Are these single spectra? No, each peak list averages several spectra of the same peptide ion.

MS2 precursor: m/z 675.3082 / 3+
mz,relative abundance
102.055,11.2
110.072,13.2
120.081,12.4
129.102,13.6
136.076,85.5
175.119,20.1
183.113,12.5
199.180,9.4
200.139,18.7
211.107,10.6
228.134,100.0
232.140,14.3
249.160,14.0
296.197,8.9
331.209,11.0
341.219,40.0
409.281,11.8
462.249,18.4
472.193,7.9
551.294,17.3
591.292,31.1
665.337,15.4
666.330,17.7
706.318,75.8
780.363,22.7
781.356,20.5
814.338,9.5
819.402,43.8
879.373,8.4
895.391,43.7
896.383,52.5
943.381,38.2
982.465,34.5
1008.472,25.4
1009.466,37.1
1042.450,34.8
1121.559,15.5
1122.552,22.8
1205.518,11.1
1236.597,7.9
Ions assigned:
175.119,y(1) +R
232.140,y(2) +G
331.209,y(3) +V
462.249,y(4) +M
591.292,y(5) +E
706.318,y(6) +D
819.402,y(7) +L
982.465,y(8) +Y
814.338,b(7)
943.381,b(8) +E
472.193,b(8)++
1042.450,b(9) +V
1205.518,b(10) +Y
879.373,b(8)-CH4SO
102.055,a(1)
110.072,H immonium
136.076,Y immonium
Peptide matches:
1. ELHGM(ox)TEEVYLDEMVGR - 99%
Mods: oxidation on M5
Chemical formula: C85H134N22O31S2
Calculated mass: 2022.9027 Da
Taxon: Escherichia coli
Stretches of unproven order: E1-E7

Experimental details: The sample was taken from Escherichia coli. The experiment used HCD for fragmentation.